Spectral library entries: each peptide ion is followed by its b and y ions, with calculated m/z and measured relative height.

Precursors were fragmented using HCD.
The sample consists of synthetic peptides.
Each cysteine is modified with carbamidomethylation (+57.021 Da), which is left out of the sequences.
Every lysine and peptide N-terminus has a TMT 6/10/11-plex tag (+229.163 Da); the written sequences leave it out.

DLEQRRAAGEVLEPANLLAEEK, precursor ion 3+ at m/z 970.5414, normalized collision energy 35
345.197	360	b(1)
376.276	779	y(1)
458.281	80	b(2)
505.318	529	y(2)
514.296	70	b(6) 2+
549.815	50	b(7) 2+
587.324	230	b(3)
607.353	40	y(9) 2+
613.844	60	b(9) 2+
634.361	430	y(3)
678.365	549	b(10) 2+
705.398	859	y(4)
715.382	50	b(4)
727.899	120	b(11) 2+
784.441	210	b(12) 2+
818.482	599	y(5)
848.963	999	b(13) 2+
871.484	80	b(5)
897.489	70	b(14) 2+
931.566	200	y(6)
933.008	80	b(15) 2+
942.020	40	y(16) 2+
990.029	300	b(16) 2+
1020.070	80	y(17) 2+
1045.609	140	y(7)
1046.571	180	b(17) 2+
1103.113	120	b(18) 2+
1116.646	70	y(8)
1162.150	70	y(19) 2+
1203.153	90	b(20) 2+
1213.699	629	y(9)
1267.674	110	b(21) 2+
1283.214	60	y(21) 2+
1342.742	70	y(10)
1355.723	50	b(10)
1455.826	50	y(11)

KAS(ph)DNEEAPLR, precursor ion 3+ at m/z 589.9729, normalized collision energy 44
175.119	999	y(1)
288.203	40	y(2)
294.218	110	b(1) 2+
329.736	40	b(2) 2+
385.256	130	y(3)
456.293	320	y(4)
585.336	370	y(5)
592.292	30	b(6) 2+
692.331	40	b(8) 2+
714.378	50	y(6)
828.421	170	y(7)

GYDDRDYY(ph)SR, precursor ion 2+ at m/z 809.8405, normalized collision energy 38
175.119	450	y(1)
262.151	90	y(2)
287.192	210	b(1)
392.139	20	y(5) 2+
418.709	60	b(5) 2+
450.255	140	b(2)
470.190	130	y(6) 2+
476.222	210	b(6) 2+
505.181	80	y(3)
527.703	190	y(7) 2+
557.754	80	b(7) 2+
565.282	999	b(3)
585.217	20	y(8) 2+
666.748	30	y(9) 2+
668.244	839	y(4)
679.269	90	b(8) 2+
680.309	729	b(4)
722.785	180	b(9) 2+
783.271	330	y(5)
836.410	90	b(5)
939.372	270	y(6)
951.437	300	b(6)
1054.399	200	y(7)
1114.500	30	b(7)
1169.426	20	y(8)
1332.489	20	y(9)